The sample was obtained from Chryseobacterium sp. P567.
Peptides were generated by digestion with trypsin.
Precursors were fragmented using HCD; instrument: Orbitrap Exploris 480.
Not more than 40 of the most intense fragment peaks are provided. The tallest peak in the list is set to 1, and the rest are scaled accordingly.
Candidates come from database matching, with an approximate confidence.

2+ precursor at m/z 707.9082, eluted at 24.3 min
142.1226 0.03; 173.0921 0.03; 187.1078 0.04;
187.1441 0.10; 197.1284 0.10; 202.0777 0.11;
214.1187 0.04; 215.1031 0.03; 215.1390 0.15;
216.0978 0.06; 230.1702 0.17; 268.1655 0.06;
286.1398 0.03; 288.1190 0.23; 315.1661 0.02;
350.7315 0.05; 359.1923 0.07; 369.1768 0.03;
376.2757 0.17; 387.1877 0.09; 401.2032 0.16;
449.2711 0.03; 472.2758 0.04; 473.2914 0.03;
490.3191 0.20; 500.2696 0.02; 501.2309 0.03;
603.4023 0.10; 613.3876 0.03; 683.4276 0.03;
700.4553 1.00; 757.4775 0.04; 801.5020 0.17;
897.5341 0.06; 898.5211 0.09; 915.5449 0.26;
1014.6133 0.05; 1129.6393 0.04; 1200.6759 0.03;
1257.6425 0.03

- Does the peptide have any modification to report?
  Yep: a TMT 6/10/11-plex tag on K11.

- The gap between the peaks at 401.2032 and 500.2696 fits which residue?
  Observed difference: 99.0664. Matching residue: valine (V). Residue mass: 99.0684.

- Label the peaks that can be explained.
  376.2757: y1 +K[TMT6plex]; 490.3191: y2 +N; 603.4023: y3 +L; 700.4553: y4 +P; 801.5020: y5 +T; 915.5449: y6 +N; 1014.6133: y7 +V; 1129.6393: y8 +D; 1200.6759: y9 +A; 215.1390: b2 +IT; 401.2032: b4 +AD; 500.2696: b5 +V; 473.2914: y2-NH3; 683.4276: y4-NH3; 897.5341: y6-H2O; 898.5211: y6-NH3; 449.2711: y6-H2O++; 197.1284: b2-H2O; 268.1655: b3-H2O; 187.1441: a2; 472.2758: a5; 173.0921: int(TA); 187.1078: int(DV-CO); 214.1187: int(VN); 215.1031: int(DV); 216.0978: int(NT); 286.1398: int(ADV); 288.1190: int(TAD); 315.1661: int(VNT); 387.1877: int(TADV); 230.1702: intact tag

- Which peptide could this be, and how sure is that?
  ITADVNTPLNK[TMT6plex]
How sure: firm, 99%